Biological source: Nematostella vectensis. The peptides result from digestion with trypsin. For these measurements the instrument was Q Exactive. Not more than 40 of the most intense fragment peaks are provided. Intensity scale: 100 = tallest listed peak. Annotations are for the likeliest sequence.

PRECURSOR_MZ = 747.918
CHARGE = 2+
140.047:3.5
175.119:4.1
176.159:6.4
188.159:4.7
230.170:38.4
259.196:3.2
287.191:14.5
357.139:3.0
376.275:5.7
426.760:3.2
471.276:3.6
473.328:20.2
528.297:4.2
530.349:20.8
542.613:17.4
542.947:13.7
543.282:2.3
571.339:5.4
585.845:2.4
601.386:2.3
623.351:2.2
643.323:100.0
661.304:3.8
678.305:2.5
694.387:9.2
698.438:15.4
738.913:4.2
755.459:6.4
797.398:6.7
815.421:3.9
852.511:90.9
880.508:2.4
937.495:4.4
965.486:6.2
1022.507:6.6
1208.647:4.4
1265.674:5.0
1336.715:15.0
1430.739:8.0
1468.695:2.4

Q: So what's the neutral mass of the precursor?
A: First m/z − 1.00728, then × 2: 1493.821 Da.

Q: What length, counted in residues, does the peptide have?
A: The peptide has 12 residues.

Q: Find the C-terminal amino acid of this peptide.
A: Lysine (K)

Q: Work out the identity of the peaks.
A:
643.32,b5
852.51,y7
230.17,intact tag
530.35,y3
473.33,y2
698.44,y5
287.19,b1
797.40,b7
1022.51,b10
755.46,y6
965.49,b9
376.28,y1
937.50,a9
1208.65,y11
528.30,b4
738.91,prec-H2O++
471.28,b3
259.20,a1
426.76,y7++
357.14,int. PSGD
601.39,y4

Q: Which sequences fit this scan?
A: (+229.16)-GPSGDPGPAGPK(+229.16) (very strong)

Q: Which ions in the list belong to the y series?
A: y1, y2, y3, y4, y5, y6, y7 and y11.